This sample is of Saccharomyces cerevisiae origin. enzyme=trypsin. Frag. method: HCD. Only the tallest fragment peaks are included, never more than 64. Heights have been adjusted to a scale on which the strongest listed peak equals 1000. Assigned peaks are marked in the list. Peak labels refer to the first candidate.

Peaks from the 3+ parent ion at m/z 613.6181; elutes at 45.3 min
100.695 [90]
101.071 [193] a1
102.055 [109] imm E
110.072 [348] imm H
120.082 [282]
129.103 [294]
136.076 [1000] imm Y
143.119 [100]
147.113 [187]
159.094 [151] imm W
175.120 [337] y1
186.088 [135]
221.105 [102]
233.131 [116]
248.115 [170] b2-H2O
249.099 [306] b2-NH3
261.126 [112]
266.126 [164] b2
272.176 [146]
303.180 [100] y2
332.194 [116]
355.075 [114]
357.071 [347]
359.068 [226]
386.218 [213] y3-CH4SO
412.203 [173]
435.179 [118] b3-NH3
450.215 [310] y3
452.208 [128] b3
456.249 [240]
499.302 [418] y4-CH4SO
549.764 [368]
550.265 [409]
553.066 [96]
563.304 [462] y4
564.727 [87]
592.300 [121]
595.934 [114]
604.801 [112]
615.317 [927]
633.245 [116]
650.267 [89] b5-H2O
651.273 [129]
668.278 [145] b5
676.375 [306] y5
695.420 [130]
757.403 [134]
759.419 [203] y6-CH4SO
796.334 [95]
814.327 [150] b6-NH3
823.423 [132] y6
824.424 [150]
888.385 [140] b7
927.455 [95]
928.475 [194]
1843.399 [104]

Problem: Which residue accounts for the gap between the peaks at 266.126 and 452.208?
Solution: The residue mass of tryptophan (W) is 186.079, which matches the gap of 186.082.

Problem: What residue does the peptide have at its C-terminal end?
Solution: That is arginine (R).

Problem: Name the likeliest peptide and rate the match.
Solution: QHWESYGQM(ox)LLM(ox)QR (confident, 99%)

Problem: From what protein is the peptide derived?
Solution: Large ribosomal subunit protein mL38 (MRPL35, Q06678), residues 145 to 158.

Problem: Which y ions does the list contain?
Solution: y1, y2, y3, y4, y5 and y6.

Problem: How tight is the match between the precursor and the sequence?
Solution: Theory gives m/z 613.6153; the error is then +4.6 ppm.

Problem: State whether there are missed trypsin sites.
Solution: Zero.